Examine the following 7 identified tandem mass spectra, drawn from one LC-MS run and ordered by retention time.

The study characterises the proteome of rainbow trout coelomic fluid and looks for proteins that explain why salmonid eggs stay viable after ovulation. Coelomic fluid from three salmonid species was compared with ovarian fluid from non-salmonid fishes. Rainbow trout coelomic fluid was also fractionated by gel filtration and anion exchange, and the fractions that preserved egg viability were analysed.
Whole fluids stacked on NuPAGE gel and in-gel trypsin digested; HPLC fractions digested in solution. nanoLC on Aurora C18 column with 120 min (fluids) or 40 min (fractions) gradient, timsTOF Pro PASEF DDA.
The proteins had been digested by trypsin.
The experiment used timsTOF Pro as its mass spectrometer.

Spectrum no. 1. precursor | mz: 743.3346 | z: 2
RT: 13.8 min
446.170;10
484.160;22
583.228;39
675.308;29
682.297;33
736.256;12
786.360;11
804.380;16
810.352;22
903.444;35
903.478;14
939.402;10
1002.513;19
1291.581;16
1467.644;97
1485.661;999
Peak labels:
484.160: b4
583.228: b5
682.297: b6
786.360: y7-H2O
804.380: y7
810.352: b7
903.444: y8
939.402: b8
1002.513: y9
1291.581: y11
1485.661: parent
Assignment: HGC[Carbamidomethyl]EVVQEGDEVK - 99%
Theoretical neutral mass: 1484.6566 Da | Mass error: -1.3 ppm

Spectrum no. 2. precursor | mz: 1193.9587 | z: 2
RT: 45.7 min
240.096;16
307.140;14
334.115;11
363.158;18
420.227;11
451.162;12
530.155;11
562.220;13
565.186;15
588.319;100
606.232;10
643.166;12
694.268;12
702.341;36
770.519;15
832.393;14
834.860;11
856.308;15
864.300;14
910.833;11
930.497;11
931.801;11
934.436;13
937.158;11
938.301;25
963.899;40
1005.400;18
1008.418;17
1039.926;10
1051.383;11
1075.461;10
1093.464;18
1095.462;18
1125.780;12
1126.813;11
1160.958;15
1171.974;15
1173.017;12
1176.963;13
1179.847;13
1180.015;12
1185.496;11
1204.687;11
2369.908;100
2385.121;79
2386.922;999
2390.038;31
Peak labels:
307.140: y2
420.227: y3
588.319: y5
832.393: y7
938.301: b8
963.899: y16^2
1051.383: b9
1075.461: y9-H2O
1093.464: y9
2386.922: parent
Assignment: DEESTC[Carbamidomethyl]TDINEC[Carbamidomethyl]TEDPALC[Carbamidomethyl]K - 90%
Theoretical neutral mass: 2385.9247 Da | Mass error: -9.1 ppm

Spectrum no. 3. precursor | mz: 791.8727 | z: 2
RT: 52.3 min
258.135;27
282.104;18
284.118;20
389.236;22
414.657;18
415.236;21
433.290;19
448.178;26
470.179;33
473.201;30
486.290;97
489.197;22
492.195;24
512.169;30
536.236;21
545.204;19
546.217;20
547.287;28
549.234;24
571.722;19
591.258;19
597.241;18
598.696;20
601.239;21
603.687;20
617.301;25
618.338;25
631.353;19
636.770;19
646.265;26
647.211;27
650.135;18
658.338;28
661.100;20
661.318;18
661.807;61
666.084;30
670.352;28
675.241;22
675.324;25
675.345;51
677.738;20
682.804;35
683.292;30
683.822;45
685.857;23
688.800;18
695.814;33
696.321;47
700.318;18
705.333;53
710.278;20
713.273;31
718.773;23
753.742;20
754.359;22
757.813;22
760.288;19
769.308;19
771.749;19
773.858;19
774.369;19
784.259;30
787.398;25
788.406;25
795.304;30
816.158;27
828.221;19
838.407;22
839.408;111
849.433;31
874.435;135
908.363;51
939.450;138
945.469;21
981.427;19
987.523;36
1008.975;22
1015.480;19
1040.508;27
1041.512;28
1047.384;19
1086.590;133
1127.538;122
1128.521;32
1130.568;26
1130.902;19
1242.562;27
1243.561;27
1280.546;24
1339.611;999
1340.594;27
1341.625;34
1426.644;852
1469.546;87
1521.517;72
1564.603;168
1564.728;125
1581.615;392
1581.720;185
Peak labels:
415.236: y3-NH3
547.287: y4
675.345: y5
754.359: y13-H2O^2
838.407: y6
939.450: y7
1040.508: y8
1041.512: y8+i
1127.538: y9
1242.562: y10
1243.561: y10+i
1339.611: y11
1426.644: y12
Assignment: GVSPDSTTYQDWVK - 99%
Theoretical neutral mass: 1581.7311 Da | Mass error: -0.2 ppm

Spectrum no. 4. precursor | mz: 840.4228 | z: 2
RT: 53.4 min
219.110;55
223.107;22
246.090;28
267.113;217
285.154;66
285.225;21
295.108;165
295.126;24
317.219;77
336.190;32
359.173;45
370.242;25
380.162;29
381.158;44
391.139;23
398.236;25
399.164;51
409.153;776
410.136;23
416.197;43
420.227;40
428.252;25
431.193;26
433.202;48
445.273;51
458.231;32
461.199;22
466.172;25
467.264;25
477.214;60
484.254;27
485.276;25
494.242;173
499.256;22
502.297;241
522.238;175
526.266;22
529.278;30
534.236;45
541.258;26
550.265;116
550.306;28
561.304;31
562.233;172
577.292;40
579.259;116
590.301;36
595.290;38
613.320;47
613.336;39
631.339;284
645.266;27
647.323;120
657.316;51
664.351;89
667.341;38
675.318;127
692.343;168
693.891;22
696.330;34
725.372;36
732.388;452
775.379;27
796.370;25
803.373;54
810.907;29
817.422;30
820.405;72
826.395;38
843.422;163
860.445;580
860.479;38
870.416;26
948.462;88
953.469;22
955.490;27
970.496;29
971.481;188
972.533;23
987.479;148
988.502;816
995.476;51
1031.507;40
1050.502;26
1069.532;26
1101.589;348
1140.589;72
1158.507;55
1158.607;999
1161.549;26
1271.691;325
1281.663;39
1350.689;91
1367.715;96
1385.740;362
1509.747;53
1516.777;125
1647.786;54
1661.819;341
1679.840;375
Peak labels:
246.090: int. MN
267.113: a2
285.154: int. NLG
295.108: b2
317.219: y3
359.173: int. MNL
381.158: a3
391.139: b3-H2O
398.236: int. NLGL
409.153: b3
416.197: int. MNLG
428.252: y4-NH3
445.273: y4
485.276: y5-NH3
494.242: a4
502.297: y5
522.238: b4
562.233: b5-NH3
579.259: b5
613.336: y6-H2O
631.339: y6
664.351: a6
675.318: b6-NH3
692.343: b6
732.388: y7
803.373: b7-NH3
820.405: b7
843.422: y8-NH3
860.445: y8
948.462: b8
970.496: y9-H2O
971.481: y9-NH3
988.502: y9
1031.507: b9-H2O
1101.589: y10
1140.589: y11-H2O
1158.607: y11
1271.691: y12
1367.715: y13-H2O
1385.740: y13
1516.777: y14
1679.840: parent
Assignment: YMNLGLQQTEGQGLK - 99%
Theoretical neutral mass: 1678.8349 Da | Mass error: -2.3 ppm

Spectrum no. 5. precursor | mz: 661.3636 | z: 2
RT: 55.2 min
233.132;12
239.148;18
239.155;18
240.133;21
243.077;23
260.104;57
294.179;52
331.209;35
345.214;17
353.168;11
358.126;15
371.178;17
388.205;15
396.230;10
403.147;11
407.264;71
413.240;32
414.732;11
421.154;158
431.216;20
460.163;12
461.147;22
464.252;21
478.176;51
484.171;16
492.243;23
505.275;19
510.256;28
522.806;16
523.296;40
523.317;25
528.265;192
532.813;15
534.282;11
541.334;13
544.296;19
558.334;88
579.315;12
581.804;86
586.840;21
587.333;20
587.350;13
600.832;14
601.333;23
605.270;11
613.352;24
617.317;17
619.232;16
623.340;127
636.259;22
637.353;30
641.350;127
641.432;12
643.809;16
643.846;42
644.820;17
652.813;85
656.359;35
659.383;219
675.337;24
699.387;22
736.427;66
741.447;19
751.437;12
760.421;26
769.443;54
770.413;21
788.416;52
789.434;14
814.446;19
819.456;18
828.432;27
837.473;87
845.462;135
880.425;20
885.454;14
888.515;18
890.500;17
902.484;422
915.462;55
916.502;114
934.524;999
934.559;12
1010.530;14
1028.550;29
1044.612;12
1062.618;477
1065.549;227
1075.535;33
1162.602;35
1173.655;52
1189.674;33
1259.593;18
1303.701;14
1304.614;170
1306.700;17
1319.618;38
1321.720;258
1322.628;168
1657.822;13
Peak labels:
243.077: b2-NH3
260.104: b2
294.179: y2
371.178: b3-NH3
388.205: b3
407.264: y3
413.240: int. PTLT
431.216: int. TLTD
505.275: y4-NH3
522.806: y9-H2O^2
523.296: y9-NH3^2
528.265: int. PTLTD
579.315: b10-H2O^2
586.840: y10-H2O^2
587.333: y10-NH3^2
623.340: y5
641.350: int. PTLTDI
699.387: b6
736.427: y6
819.456: y7-H2O
837.473: y7
915.462: b8
916.502: y8-H2O
934.524: y8
1010.530: b9-H2O
1028.550: b9
1044.612: y9-H2O
1062.618: y9
1173.655: y10-NH3
1321.720: parent
Assignment: MQKPTLTDIFK - 99%
Theoretical neutral mass: 1320.7112 Da | Mass error: +1.1 ppm
Likely also present: C[Carbamidomethyl]PYGWTNLGVR/2 at m/z 661.82, with y3 331.209, b3 421.154, b4 478.176, y5 558.334, y6 659.383, y7 845.462, y8 902.484, y9 1065.549, y10 1162.602

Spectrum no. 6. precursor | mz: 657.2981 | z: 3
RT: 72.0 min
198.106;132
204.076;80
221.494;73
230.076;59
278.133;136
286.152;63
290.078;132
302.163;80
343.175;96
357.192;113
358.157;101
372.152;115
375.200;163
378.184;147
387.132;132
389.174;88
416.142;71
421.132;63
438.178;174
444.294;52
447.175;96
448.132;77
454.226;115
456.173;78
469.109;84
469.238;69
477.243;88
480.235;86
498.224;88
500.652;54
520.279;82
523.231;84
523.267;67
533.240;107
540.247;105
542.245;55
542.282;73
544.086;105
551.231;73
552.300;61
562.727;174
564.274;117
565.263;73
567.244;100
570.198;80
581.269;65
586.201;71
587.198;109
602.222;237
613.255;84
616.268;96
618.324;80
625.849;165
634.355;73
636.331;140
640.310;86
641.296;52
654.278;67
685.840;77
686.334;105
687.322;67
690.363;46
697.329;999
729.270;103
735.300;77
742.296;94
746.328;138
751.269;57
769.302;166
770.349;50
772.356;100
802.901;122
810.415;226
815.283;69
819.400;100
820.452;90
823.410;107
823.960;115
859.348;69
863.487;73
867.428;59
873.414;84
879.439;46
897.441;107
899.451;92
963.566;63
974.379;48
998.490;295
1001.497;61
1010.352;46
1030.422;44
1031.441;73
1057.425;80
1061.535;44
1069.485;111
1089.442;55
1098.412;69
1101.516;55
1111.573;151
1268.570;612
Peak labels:
358.157: b3
378.184: y3
387.132: int. EPC[Carbamidomethyl]
456.173: int. NDEP
477.243: y4
602.222: b5
640.310: y5
697.329: y6
810.415: y7
879.439: y8-H2O
897.441: y8
998.490: y9
1111.573: y10
Assignment: GWNDEPC[Carbamidomethyl]LTSLGYVC[Carbamidomethyl]AK - 99%
Theoretical neutral mass: 1968.8710 Da | Mass error: +0.8 ppm

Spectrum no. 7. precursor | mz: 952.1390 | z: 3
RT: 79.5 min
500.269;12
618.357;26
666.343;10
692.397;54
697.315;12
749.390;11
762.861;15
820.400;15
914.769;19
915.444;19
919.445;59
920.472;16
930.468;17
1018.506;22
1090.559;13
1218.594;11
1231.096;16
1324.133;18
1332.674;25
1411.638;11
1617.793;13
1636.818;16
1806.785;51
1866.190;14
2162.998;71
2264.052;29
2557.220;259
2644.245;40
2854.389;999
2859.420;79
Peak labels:
618.357: y5
666.343: y12^2
692.397: b7
919.445: y8
1018.506: y9
1218.594: y11
1636.818: b16
2162.998: y20
2264.052: y21
2557.220: y24
2644.245: y25
2854.389: parent
Assignment: LPSPPVTPGMEC[Carbamidomethyl]SGIIEAVGEDVTDRK - 90%
Theoretical neutral mass: 2853.3888 Da | Mass error: +2.2 ppm